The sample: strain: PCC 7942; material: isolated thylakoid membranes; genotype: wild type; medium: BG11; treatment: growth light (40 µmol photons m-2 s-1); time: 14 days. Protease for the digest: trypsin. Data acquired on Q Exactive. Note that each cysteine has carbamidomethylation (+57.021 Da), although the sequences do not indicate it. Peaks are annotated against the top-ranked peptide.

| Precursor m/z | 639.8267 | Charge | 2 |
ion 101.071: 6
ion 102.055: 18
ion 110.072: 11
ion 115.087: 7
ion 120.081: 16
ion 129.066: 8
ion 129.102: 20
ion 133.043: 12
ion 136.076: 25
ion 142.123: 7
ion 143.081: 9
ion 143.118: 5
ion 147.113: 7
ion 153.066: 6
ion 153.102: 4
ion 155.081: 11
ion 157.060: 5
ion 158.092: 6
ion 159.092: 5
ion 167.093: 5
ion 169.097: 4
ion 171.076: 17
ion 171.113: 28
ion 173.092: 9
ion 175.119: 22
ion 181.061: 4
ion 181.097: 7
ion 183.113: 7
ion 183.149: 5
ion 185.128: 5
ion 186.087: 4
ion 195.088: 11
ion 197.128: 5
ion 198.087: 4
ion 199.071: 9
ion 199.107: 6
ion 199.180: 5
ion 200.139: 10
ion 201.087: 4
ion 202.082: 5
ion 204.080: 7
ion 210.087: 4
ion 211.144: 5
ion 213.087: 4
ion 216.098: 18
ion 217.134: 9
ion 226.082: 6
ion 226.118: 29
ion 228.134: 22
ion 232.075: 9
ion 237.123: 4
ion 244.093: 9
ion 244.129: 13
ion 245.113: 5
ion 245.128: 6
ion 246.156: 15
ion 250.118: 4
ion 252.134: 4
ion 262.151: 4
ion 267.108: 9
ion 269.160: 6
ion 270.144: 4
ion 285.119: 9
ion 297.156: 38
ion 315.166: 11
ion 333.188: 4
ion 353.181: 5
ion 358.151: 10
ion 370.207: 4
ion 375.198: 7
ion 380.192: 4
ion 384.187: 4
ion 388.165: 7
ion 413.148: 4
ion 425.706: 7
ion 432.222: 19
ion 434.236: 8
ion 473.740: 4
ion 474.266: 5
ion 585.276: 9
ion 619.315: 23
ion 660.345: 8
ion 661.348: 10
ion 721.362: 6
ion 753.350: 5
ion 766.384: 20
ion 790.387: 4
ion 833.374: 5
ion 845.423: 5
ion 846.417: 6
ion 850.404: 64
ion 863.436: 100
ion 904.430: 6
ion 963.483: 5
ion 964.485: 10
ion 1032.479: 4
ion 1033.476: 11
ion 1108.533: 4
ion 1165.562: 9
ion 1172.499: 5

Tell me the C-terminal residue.
Arginine, i.e. R.

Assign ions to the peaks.
175.119 (y1 +R) | 262.151 (y2 +S) | 333.188 (y3 +A) | 434.236 (y4 +T) | 619.315 (y6 +GQ) | 766.384 (y7 +F) | 863.436 (y8 +P) | 432.222 (y8^2) | 964.485 (y9 +T) | 1108.533 (y11 +GS) | 1165.562 (y12 +G) | 171.113 (b2 +LG) | 228.134 (b3 +G) | 315.166 (b4 +S) | 845.423 (b9) | 158.092 (y1-17) | 846.417 (y8-17) | 473.740 (y9-18^2) | 153.102 (b2-18) | 297.156 (b4-18) | 143.118 (a2) | 200.139 (a3) | 202.082 (int(GGS)) | 101.071 (immonium Q) | 120.081 (immonium F)

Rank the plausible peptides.
1. LGGSTPFGQTASR 99%

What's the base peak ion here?
The ion y8 accounts for m/z 863.436: the last 8 residues (PFGQTASR), charge 1+.

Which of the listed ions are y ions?
y1, y2, y3, y4, y6, y7, y8, y9, y11 and y12.